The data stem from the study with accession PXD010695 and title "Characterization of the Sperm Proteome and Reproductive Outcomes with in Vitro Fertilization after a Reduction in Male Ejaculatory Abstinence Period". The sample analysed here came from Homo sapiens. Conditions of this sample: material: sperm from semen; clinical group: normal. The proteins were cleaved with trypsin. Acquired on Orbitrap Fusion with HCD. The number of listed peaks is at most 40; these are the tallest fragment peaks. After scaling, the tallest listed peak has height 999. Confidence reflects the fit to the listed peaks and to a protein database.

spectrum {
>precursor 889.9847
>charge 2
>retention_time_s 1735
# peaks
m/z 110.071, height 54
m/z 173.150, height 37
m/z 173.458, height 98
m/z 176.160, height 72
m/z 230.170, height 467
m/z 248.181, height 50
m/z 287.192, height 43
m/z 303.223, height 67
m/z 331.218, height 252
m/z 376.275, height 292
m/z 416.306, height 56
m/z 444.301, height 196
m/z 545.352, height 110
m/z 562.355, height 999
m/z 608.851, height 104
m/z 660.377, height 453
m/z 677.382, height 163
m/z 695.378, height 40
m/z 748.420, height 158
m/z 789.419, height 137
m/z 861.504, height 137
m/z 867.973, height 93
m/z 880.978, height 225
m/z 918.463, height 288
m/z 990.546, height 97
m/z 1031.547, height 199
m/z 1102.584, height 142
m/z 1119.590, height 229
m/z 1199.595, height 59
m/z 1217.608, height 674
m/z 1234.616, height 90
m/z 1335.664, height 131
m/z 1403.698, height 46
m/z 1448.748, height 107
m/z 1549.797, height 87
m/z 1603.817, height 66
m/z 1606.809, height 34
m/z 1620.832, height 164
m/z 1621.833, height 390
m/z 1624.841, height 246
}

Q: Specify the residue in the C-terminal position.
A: Lysine, K.

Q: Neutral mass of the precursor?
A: Multiplying (m/z − 1.00728) by 2 gives a neutral mass of 1777.955 Da.

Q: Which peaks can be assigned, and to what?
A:
376.275 y1
562.355 y2
677.382 y3
748.420 y4
861.504 y5
990.546 y6
1119.590 y7
1234.616 y8
1335.664 y9
1448.748 y10
331.218 b1
444.301 b2
545.352 b3
660.377 b4
789.419 b5
918.463 b6
1031.547 b7
1102.584 b8
1217.608 b9
1403.698 b10
1199.595 b9-H2O
303.223 a1
416.306 a2
880.978 prec-H2O 2+
230.170 tag ion

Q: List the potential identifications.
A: (tmt)-TLTDEELADWK(tmt)
Probability correct: 99%
Also possible: none close

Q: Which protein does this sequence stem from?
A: Signal transducer and activator of transcription 3 (STAT3, P40763), residues 234 to 244.

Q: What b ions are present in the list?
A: b1, b2, b3, b4, b5, b6, b7, b8, b9 and b10.